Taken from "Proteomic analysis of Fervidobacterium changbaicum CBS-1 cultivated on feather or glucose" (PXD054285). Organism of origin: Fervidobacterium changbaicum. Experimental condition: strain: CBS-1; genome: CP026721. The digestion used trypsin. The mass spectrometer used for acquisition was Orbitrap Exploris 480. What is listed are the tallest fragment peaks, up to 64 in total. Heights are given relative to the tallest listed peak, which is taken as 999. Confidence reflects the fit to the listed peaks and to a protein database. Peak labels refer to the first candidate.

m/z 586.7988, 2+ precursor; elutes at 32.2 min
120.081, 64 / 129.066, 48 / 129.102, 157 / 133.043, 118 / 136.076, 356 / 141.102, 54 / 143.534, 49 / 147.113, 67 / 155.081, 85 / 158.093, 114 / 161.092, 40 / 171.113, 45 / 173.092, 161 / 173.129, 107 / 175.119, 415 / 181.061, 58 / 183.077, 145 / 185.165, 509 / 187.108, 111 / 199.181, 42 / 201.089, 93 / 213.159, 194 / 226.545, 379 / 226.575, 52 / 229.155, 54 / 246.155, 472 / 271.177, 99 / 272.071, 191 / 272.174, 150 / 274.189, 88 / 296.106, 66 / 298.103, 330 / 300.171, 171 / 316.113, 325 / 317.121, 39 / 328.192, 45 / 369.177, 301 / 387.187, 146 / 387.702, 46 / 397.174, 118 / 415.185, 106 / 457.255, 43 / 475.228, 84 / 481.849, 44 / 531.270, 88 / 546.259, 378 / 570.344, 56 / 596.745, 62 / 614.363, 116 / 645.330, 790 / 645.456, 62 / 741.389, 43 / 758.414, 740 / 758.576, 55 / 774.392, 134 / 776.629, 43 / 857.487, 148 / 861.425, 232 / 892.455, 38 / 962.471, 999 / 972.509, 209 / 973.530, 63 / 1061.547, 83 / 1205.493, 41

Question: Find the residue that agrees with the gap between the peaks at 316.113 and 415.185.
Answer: The two peaks differ by 99.072; this matches valine (V), residue mass 99.068.

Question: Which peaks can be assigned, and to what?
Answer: 158.093: y1-NH3, 171.113: internal VA, 173.092: a2, 175.119: y1, 183.077: b2-H2O, 185.165: internal VI-CO, 201.089: b2, 213.159: internal VI, 246.155: y2, 298.103: b3-H2O, 316.113: b3, 387.187: a4, 397.174: b4-H2O, 415.185: b4, 475.228: y4, 546.259: y5, 645.330: y6, 741.389: y7-NH3, 758.414: y7, 857.487: y8, 972.509: y9

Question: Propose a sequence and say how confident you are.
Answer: EADVIVANDAR [firm]

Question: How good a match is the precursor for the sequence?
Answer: Taking 586.7989 as the calculated m/z, the error equals -0.2 ppm.